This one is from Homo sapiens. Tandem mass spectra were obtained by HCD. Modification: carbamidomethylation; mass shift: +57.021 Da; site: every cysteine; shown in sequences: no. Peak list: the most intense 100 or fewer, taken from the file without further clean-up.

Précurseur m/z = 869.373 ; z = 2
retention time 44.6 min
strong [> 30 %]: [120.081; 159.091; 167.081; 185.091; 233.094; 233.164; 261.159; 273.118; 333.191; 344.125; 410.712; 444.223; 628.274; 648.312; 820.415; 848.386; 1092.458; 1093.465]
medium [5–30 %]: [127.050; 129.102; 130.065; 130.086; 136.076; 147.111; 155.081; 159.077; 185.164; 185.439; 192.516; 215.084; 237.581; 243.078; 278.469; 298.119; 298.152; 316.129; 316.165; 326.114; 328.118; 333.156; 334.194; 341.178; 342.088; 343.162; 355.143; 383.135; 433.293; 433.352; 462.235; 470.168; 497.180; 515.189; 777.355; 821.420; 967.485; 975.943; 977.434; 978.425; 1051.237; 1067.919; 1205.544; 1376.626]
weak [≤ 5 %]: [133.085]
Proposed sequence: EMTGNIDEAEWEWK, probability 0.99
Elemental formula: C76H108N18O27S | Calculated mass: 1736.7352 Da | Bonds covered: 9 of 13 | Organism: Homo sapiens | Precursor neutral mass: 1736.731 Da | Order taken from the database: E1-N5
Fragment ions: 129.102 (y1-H2O), 130.086 (y1-NH3), 147.111 (y1), 159.077 (internal TG), 159.091 (imm(W)), 233.094 (a2), 243.078 (b2-H2O), 273.118 (internal TGN), 298.119 (internal EW-H2O), 316.129 (internal EW), 316.165 (y2-NH3), 333.191 (y2), 334.194 (y2+i), 343.162 (internal NID), 344.125 (b3-H2O), 444.223 (y3-H2O), 462.235 (y3), 515.189 (b5-H2O), 628.274 (b6-H2O), 648.312 (y4), 777.355 (y5), 848.386 (y6), 977.434 (y7), 1092.458 (y8), 1093.465 (y8+i), 1205.544 (y9)